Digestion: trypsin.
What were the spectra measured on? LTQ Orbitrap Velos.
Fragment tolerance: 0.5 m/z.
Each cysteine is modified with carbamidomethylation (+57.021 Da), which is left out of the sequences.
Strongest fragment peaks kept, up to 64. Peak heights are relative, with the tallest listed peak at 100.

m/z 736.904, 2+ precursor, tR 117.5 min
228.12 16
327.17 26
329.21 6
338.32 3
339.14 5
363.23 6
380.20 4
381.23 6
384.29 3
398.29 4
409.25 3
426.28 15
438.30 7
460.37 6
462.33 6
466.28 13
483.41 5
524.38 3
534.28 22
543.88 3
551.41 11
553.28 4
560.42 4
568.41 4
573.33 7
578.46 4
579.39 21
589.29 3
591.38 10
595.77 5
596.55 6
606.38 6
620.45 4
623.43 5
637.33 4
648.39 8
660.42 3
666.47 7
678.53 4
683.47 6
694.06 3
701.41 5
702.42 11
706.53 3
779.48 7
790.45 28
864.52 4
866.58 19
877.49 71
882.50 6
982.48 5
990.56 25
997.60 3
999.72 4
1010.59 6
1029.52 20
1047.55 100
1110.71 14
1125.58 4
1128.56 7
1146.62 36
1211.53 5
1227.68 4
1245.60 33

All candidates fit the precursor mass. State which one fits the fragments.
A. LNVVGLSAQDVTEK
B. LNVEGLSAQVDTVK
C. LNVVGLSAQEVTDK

The answer is C.

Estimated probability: 99%
Assigned peaks:
- b2, 228.12
- b3, 327.17
- y3, 363.23
- a4, 398.29
- b4-NH3, 409.25
- b4, 426.28
- y4, 462.33
- b5-NH3, 466.28
- b5, 483.41
- y10(2+), 524.38
- a6, 568.41
- y5-H2O, 573.33
- b6-H2O, 578.46
- b6-NH3, 579.39
- y5, 591.38
- y12(2+), 623.43
- b7-NH3, 666.47
- b7, 683.47
- y6-H2O, 701.41
- y6-NH3, 702.42
- y7, 790.45
- b9-H2O, 864.52
- y8, 877.49
- b9, 882.50
- y9, 990.56
- y10-H2O, 1029.52
- y10, 1047.55
- b11, 1110.71
- y11-H2O, 1128.56
- y11, 1146.62
- y12-H2O, 1227.68
- y12, 1245.60